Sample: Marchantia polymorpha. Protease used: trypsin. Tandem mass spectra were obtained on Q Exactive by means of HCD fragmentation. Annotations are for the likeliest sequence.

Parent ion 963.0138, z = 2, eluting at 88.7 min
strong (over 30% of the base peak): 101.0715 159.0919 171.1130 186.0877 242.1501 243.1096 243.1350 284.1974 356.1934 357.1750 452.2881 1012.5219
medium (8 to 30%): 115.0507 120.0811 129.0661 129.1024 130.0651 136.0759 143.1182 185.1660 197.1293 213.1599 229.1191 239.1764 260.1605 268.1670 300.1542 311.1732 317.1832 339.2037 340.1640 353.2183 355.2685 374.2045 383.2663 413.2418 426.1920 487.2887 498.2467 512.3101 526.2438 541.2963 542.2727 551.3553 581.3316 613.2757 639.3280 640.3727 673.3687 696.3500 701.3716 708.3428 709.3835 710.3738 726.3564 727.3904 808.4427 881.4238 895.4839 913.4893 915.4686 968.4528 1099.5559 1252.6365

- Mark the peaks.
  260.1605 is y2, 317.1832 is y3, 374.2045 is y4, 487.2887 is y5, 673.3687 is y6, 915.4686 is y10, 1012.5219 is y11, 1099.5559 is y12, 171.1130 is b2, 284.1974 is b3, 383.2663 is b4, 512.3101 is b5, 640.3727 is b6, 242.1501 is y2-H2O, 243.1350 is y2-NH3, 300.1542 is y3-NH3, 356.1934 is y4-H2O, 357.1750 is y4-NH3, 709.3835 is b7-H2O, 710.3738 is b7-NH3, 895.4839 is b9-H2O, 143.1182 is a2, 355.2685 is a4, 115.0507 is int(GG), 129.0661 is int(GA), 185.1660 is int(IV-CO), 186.0877 is int(GQ), 213.1599 is int(IV), 229.1191 is int(VE), 243.1096 is int(GGQ), 340.1640 is int(PGGGA), 413.2418 is int(AIVE), 526.2438 is int(PGGGAW), 101.0715 is immonium Q, 159.0919 is immonium W

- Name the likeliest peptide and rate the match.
    VAIVEQSVSPGGGAWLGGQL (confidence 99%)

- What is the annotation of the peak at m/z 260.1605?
  That's y2 at m/z 260.1605, in other words the last 2 residues (QL), charge 1+.

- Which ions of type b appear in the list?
  b2, b3, b4, b5 and b6.

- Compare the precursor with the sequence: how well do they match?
  Theoretical m/z 963.0100; mass error +4.0 ppm.